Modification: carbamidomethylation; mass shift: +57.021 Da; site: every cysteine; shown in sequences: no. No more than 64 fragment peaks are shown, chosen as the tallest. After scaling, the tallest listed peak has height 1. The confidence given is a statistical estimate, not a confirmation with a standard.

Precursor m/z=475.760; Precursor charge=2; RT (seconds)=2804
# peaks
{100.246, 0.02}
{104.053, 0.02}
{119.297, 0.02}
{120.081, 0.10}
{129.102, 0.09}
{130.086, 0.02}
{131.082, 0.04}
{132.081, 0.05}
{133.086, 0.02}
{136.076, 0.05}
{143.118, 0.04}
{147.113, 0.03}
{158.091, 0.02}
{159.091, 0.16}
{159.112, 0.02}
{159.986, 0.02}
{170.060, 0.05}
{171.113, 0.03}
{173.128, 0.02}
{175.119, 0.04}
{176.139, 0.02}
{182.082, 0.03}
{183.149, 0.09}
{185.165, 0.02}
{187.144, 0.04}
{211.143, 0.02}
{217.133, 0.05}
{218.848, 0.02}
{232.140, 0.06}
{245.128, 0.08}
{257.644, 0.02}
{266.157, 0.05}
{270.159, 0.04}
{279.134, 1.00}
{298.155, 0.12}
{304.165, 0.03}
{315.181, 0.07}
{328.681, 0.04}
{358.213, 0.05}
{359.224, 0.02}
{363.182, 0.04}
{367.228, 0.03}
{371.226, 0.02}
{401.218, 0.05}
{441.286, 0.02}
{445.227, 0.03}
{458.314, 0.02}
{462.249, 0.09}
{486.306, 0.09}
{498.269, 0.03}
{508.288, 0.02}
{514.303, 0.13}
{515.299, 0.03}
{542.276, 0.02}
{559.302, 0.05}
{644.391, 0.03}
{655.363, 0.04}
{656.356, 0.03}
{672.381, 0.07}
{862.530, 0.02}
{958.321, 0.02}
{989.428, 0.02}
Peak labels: 120.081 is Imm-F, 136.076 is Imm-Y, 159.091 is Imm-W, 182.082 is y1, 183.149 is internal-PI-CO, 211.143 is internal-PI, 217.133 is internal-FP-CO, 245.128 is internal-FP, 279.134 is y2, 298.155 is b2-NH3, 315.181 is b2, 358.213 is internal-FPI, 445.227 is b3-NH3, 462.249 is b3, 486.306 is internal-KFPI, 542.276 is b4-NH3, 559.302 is b4, 644.391 is a5, 655.363 is b5-NH3, 672.381 is b5
Best match: WKFPIPY, good, 95%
Formula: C51H67N9O9
Intensity explained: 61%
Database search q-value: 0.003

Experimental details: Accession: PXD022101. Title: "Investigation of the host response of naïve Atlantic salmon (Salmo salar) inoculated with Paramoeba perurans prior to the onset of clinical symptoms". The biological material was derived from Salmo salar. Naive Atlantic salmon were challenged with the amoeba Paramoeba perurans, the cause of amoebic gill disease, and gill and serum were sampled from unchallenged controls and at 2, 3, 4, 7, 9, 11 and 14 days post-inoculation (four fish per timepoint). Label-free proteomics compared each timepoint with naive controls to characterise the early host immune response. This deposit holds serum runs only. The sample: material: blood serum. Digestion protease: trypsin. How were the spectra acquired? On Q Exactive, using HCD.